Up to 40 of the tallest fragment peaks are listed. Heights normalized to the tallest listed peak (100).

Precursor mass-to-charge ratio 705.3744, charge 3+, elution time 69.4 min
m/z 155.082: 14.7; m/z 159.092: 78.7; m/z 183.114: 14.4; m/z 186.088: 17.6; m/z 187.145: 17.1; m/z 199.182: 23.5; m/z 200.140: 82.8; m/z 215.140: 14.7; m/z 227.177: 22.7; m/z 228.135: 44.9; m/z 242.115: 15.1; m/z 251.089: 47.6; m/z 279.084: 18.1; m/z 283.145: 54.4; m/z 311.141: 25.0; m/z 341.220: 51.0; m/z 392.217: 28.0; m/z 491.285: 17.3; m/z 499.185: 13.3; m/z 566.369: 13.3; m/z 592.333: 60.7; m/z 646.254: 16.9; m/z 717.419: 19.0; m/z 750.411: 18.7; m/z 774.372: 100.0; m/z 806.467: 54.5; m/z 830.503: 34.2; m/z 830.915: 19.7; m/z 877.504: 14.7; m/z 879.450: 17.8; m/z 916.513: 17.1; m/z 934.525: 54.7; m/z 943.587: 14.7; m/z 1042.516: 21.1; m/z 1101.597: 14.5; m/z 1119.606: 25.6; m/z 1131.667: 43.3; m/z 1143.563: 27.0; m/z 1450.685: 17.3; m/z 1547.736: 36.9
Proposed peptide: NLLLLPGSYTYEWNFRK [99%]
Modifications: none
Monoisotopic mass: 2113.0997 Da
Mass error: +0.8 ppm
Matched intensity: 48%
Backbone bonds with an ion: 9 of 16
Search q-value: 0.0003
Order taken from the database: N1-L2, G7-Y9, W13-K17
Peak identities: 155.082 is PG internal, 159.092 is imm(W), 199.182 is LL-CO internal, 200.140 is a2, 227.177 is LL internal, 228.135 is b2, 242.115 is PGS internal, 341.220 is b3, 750.411 is y5, 774.372 is y12^2, 830.915 is y13^2, 879.450 is y6, 1042.516 is y7, 1143.563 is y8, 1450.685 is y11, 1547.736 is y12

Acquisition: The protein sample was treated with trypsin for digestion. The instrument in this experiment was Orbitrap Fusion; ions were fragmented by HCD.